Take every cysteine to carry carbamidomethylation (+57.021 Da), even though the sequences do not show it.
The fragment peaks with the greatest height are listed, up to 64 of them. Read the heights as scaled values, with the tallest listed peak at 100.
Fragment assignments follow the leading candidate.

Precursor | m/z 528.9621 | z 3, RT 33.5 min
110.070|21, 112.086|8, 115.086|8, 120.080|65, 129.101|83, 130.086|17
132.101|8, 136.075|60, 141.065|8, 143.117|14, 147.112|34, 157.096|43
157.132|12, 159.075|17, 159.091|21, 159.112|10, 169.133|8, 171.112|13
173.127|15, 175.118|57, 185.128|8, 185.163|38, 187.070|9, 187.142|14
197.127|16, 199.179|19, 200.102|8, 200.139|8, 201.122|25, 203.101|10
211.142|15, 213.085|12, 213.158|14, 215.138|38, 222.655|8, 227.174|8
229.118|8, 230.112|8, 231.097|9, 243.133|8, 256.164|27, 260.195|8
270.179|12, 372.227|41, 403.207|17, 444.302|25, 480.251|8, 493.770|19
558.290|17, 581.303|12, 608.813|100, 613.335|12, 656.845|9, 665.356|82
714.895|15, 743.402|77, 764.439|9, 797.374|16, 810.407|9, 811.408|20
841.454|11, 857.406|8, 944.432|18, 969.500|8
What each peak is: y1 = 175.118, y3 = 444.302, y3 2+ = 222.655, y6 2+ = 372.227, y8 2+ = 493.770, y9 2+ = 558.290, y10 2+ = 608.813, y11 2+ = 665.356, y12 2+ = 714.895, y13 2+ = 743.402, b2 = 157.096, b3 = 256.164, y5-NH3 = 613.335, y7-NH3 = 841.454, y8-NH3 = 969.500, y11-NH3 2+ = 656.845, a2 = 129.101, int(LA-CO) = 157.132, int(AD-CO) = 159.075, int(LA) = 185.128, int(VI-CO) = 185.163, int(AD) = 187.070, int(IT-CO) = 187.142, int(IT-H2O) = 197.127, int(DL-CO) = 201.122, int(TE-CO) = 203.101, int(TE-H2O) = 213.085, int(VI) = 213.158, int(IT) = 215.138, int(DL) = 229.118, int(TE) = 231.097, int(GVI) = 270.179, imm R-NH3 = 112.086
Interpretation: VGVITEQDLADIRR
Estimated confidence: 99%
Mods: none
Mass error: +0.9 ppm
Share of listed intensity explained: 64%
Bonds covered: 9 of 13
Residues whose order the peaks leave open: Q7-D8, L9-D11, I12-R13

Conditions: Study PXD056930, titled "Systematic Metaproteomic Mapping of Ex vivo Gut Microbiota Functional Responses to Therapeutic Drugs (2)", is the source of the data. Sample conditions: organism: human gut metagenome; material: feces (ex vivo cultured gut microbiota). Enzymatic digestion was performed using trypsin. Note that the data were acquired on Orbitrap Exploris 480 with HCD fragmentation.